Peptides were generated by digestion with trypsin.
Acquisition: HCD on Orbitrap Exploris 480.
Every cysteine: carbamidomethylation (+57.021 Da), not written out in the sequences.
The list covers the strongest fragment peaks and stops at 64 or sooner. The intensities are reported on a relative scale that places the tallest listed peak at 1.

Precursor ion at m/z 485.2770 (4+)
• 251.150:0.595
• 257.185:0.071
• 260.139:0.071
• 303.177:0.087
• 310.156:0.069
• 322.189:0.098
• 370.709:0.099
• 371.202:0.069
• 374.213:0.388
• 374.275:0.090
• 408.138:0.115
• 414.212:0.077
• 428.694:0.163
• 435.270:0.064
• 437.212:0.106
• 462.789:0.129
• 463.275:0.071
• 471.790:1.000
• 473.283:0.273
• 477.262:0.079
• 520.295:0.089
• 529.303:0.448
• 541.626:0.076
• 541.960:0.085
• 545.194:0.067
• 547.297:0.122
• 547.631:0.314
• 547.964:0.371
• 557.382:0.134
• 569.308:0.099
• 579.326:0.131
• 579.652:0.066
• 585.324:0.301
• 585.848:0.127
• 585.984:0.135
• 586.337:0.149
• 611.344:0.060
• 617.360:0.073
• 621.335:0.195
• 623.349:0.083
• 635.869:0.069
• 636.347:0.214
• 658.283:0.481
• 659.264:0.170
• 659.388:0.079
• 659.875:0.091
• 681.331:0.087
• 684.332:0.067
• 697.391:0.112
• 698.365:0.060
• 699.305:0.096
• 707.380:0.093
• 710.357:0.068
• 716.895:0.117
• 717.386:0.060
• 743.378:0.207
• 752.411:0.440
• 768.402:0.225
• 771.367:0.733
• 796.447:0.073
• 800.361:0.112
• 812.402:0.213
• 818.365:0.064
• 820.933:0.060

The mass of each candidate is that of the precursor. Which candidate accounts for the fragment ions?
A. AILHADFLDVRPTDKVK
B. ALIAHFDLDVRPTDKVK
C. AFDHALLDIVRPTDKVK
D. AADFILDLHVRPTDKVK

Option A: AILHADFLDVRPTDKVK. Looking at matched b and y ions, we get 13 for A, 9 for B, 4 for C and 2 for D.

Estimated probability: 0.99
Peak identities:
int(LHA): 322.189
int(DVR): 371.202
y3+: 374.275
b4+: 435.270
int(LHAD): 437.212
y8-H2O++: 462.789
y8-NH3++: 463.275
y8++: 471.790
y9-H2O++: 520.295
y9++: 529.303
y14+++: 547.631
y14+++ 13C: 547.964
y15+++: 585.324
y10++: 585.848
b6+: 621.335
y11++: 659.388
y12++: 716.895
y13++: 752.411
b7+: 768.402
y14++: 820.933